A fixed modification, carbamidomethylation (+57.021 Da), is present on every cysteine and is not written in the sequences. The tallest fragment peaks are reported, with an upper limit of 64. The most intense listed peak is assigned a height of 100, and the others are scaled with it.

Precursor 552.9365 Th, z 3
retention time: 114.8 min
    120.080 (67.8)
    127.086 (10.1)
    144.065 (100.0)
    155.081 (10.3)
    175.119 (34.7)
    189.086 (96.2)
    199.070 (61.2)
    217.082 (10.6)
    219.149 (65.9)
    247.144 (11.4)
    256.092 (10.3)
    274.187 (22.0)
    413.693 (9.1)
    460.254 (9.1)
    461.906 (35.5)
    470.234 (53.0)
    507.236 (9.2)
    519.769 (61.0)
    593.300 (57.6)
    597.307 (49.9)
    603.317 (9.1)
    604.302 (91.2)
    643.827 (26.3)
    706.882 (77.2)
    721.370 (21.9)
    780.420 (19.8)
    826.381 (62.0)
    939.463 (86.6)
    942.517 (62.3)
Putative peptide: DTGPTFVINDHGEVR 99%
Share of listed intensity explained: 69%
Bond coverage: 11 of 14
Order not fixed by the main ion series: D1-T2, N9-D10, G12-E13
Peaks accounted for:
    120.080 (67.8) imm F
    127.086 (10.1) int. GP-28
    144.065 (100.0) unassigned
    155.081 (10.3) int. GP
    175.119 (34.7) y1
    189.086 (96.2) a2
    199.070 (61.2) b2-18
    217.082 (10.6) b2
    219.149 (65.9) int. FV-28
    247.144 (11.4) int. FV
    256.092 (10.3) b3-18
    274.187 (22.0) y2
    413.693 (9.1) y7^2
    460.254 (9.1) y4
    461.906 (35.5) y12^3
    470.234 (53.0) y8^2
    507.236 (9.2) unassigned
    519.769 (61.0) y9^2
    593.300 (57.6) y10^2
    597.307 (49.9) y5
    603.317 (9.1) unassigned
    604.302 (91.2) unassigned
    643.827 (26.3) y11^2
    706.882 (77.2) unassigned
    721.370 (21.9) unassigned
    780.420 (19.8) unassigned
    826.381 (62.0) y7
    939.463 (86.6) y8
    942.517 (62.3) unassigned

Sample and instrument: Organism(s): Pseudomonas putida KT2440. Conditions of this sample: strain: PaW85 (KT2440 isogenic); material: whole cells; genotype: rluA deletion; medium: M9 glucose + casamino acids; time: mid-log phase. Proteins were cut into peptides with trypsin. Mass spectrometer: LTQ Orbitrap XL.